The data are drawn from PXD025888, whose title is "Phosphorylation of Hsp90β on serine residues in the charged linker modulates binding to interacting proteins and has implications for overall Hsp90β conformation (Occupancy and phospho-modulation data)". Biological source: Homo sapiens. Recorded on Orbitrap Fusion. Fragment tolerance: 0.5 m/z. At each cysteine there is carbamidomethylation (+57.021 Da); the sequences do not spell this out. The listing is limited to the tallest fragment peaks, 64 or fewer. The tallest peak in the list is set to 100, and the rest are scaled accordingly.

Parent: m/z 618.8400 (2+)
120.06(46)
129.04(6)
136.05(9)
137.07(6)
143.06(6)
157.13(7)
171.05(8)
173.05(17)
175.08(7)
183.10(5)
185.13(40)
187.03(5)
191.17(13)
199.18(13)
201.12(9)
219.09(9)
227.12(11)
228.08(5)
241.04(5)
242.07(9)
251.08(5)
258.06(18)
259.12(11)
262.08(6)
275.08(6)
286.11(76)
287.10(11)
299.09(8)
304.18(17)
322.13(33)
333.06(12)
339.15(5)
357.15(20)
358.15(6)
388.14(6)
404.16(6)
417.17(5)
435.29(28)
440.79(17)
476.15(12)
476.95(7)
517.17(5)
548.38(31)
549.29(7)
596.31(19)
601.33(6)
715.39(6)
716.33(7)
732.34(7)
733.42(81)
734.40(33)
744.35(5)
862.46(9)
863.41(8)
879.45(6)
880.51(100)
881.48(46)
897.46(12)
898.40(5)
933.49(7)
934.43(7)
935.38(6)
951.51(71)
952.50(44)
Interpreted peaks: y7 = 880.51; y6 = 733.42; b3 = 286.11; y8 = 951.51; y7 iso1 = 881.48; imm(F) = 120.06; y8 iso1 = 952.50; y1 = 185.13; y6 iso1 = 734.40; y2 = 322.13; y4 = 548.38; y3 = 435.29; b4 = 357.15; a3 = 258.06; y2-H2O = 304.18; y7^2+ = 440.79; b2 = 173.05; b9-H2O = 897.46; y8^2+ or a5 = 476.15; y7-H2O = 862.46; y4 iso1 = 549.29; y8-NH3 = 934.43; y8-H2O = 933.49; y6-NH3 = 716.33; y6-H2O = 715.39; b4 iso1 = 358.15; b4-H2O = 339.15; y3-H2O = 417.17
Interpretation: DGLAFNALIHR(+10), high
Monoisotopic mass: 1235.6650 Da | Precursor mass error: +0.3 ppm | Neutral mass: 1235.665 Da | Order not shown by the fragments: D1-G2, N6-A7